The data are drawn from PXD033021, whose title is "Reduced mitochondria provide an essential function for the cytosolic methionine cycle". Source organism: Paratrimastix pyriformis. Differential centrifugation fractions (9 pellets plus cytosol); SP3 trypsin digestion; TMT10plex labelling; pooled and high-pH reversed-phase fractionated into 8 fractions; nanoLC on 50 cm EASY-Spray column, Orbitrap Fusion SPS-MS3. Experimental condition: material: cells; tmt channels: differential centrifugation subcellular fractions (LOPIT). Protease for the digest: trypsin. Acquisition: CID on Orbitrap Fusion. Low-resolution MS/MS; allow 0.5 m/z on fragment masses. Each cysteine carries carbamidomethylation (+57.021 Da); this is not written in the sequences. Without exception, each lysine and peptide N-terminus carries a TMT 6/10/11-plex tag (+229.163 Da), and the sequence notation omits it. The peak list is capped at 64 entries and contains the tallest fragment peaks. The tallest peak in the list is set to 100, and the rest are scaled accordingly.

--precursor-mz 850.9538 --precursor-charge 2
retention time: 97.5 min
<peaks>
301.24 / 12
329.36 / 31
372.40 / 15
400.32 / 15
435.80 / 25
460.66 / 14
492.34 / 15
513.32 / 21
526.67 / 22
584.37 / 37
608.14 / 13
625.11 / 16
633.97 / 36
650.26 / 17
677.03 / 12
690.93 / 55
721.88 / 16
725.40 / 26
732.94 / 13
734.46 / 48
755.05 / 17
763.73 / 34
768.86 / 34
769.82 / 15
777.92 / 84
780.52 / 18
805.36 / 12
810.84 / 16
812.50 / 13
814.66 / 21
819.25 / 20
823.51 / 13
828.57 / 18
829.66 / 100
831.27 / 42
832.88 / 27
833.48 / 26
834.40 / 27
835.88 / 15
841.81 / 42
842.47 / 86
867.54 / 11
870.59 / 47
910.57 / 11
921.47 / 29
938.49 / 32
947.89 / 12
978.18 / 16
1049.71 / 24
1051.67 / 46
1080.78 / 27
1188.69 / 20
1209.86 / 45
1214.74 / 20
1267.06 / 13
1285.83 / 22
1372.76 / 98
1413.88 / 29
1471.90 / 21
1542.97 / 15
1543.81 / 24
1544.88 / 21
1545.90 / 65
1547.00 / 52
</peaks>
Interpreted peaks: 650.26 = y5 | 763.73 = y6 +L | 834.40 = y7 +A | 1049.71 = y9 +QS | 1209.86 = y10 +C | 1372.76 = y11 +Y | 329.36 = b1 +V | 492.34 = b2 +Y | 780.52 = b4 +CQ | 867.54 = b5 +S | 938.49 = b6 +A | 1051.67 = b7 +L | 1214.74 = b8 +Y | 1285.83 = b9 +A | 1413.88 = b10 +Q | 301.24 = a1 | 921.47 = y8 or b6-17 | 841.81 = p-18^2
Proposed peptide: VYCQSALYAQLR [99%]
PTMs: only the fixed ones; Intensity explained: 30%; Backbone bonds with an ion: 10 of 11; Source protein: Glycosyl group 1 family protein (PAPYR_8754, A0ABQ8UA14); Species: Paratrimastix pyriformis; Measured neutral mass: 1699.893 Da; Order not shown by the fragments: L11-R12